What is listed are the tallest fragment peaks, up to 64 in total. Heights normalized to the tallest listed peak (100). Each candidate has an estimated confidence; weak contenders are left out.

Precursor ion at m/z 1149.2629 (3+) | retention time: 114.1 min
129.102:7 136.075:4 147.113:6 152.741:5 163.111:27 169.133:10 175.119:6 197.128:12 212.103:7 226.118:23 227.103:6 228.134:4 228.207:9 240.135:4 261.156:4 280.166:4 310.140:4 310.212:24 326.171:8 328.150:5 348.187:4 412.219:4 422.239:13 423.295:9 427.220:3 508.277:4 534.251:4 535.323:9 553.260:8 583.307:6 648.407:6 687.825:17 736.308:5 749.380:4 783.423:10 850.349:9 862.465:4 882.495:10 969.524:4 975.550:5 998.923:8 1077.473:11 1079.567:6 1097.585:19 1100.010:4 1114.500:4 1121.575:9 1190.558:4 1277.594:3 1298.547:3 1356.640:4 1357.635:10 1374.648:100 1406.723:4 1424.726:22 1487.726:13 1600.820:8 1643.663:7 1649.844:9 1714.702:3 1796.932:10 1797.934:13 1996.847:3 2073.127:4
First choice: KEPEVTVVSQPTEPQPVLIPSININSDSGENK (confident)
PTMs: none | Elemental formula: C149H245N39O54 | Theoretical neutral mass: 3444.7624 Da | Share of listed intensity explained: 78% | Backbone bonds with an ion: 18 of 31 | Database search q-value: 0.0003 | From protein: STE20-like serine/threonine-protein kinase (SLK, Q9H2G2) | Residues: 692-723 | Measured neutral mass: 3444.767 Da
Peak annotations: 147.113 = y1, 261.156 = y2, 534.251 = y5, 736.308 = y7, 850.349 = y8, 1077.473 = y10, 1190.558 = y11, 1277.594 = y12, 1374.648 = y13, 687.825 = y13++, 1487.726 = y14, 1600.820 = y15, 1796.932 = y17, 583.307 = b5, 783.423 = b7, 882.495 = b8, 969.524 = b9, 1097.585 = b10, 1424.726 = b13, 1649.844 = b15, 129.102 = y1-H2O, 1356.640 = y13-H2O, 1357.635 = y13-NH3, 240.135 = b2-H2O, 1079.567 = b10-H2O, 1406.723 = b13-H2O, 169.133 = internal PV-CO, 197.128 = internal PV, 226.118 = internal QP, 227.103 = internal EP, 228.134 = internal IN, 310.140 = internal PTE-H2O, 310.212 = internal PVL, 326.171 = internal PEV, 328.150 = internal PTE, 412.219 = internal VSQP, 422.239 = internal PQPV, 423.295 = internal PVLI, 427.220 = internal PEVT, 535.323 = internal PQPVL, 553.260 = internal PTEPQ, 648.407 = internal PQPVLI, 1797.934 = y17 M+1

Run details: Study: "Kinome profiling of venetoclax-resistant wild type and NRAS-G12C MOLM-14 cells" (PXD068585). Source organism: Homo sapiens. The digestion used trypsin. Instrument: Q Exactive HF; fragmentation: HCD.